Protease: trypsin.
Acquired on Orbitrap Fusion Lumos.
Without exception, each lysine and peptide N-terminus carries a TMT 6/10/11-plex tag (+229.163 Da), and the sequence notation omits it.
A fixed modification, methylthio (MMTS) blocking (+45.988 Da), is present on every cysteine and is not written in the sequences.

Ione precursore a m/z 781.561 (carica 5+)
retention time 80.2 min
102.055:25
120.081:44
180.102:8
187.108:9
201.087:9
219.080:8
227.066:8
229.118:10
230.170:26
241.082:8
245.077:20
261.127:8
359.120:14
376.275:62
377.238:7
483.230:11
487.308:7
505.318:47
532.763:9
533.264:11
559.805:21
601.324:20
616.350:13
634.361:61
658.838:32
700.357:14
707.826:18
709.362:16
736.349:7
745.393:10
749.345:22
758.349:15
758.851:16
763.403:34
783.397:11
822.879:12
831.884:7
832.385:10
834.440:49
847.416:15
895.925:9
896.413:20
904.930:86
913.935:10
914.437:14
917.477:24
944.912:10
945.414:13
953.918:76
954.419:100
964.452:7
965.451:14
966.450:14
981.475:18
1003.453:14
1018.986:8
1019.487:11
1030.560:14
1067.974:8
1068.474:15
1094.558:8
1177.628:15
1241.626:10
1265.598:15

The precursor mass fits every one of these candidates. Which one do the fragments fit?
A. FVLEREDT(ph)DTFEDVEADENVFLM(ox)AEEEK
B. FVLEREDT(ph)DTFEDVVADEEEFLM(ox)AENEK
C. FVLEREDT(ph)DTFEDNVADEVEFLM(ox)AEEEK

A, that is, FVLEREDT(ph)DTFEDVEADENVFLM(ox)AEEEK.

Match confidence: 99%
Ion assignments: 102.055: imm. E, 120.081: imm. F, 201.087: internal EA, 219.080: internal M(ox)A, 227.066: internal ED-H2O, 229.118: internal VE, 230.170: tag ion, 245.077: internal ED, 261.127: internal LM(ox), 359.120: internal DEN, 376.275: y(1), 377.238: b(1), 487.308: y(2)-H2O, 505.318: y(2), 559.805: b(7)^2, 601.324: b(8)-H3PO4^2, 616.350: y(3)-H2O, 634.361: y(3), 658.838: b(9)-H3PO4^2, 707.826: b(9)^2, 709.362: b(10)-H3PO4^2, 745.393: y(4)-H2O, 749.345: b(10)-H2O^2, 758.349: b(10)^2, 758.851: b(10)^2 13C, 763.403: y(4), 822.879: b(11)-H2O^2, 831.884: b(11)^2, 832.385: b(11)^2 13C, 834.440: y(5), 847.416: b(12)-H3PO4^2, 896.413: b(12)^2, 904.930: b(13)-H3PO4^2, 917.477: y(6)-CH4SO, 944.912: b(13)-H2O^2, 945.414: b(13)-NH3^2, 953.918: b(13)^2, 954.419: b(13)^2 13C, 964.452: y(6)-NH3, 981.475: y(6), 1003.453: b(14)^2, 1018.986: b(15)-H3PO4^2, 1019.487: b(15)-H3PO4^2 13C, 1030.560: y(7)-CH4SO, 1067.974: b(15)^2, 1068.474: b(15)^2 13C, 1094.558: y(7), 1177.628: y(8)-CH4SO, 1241.626: y(8)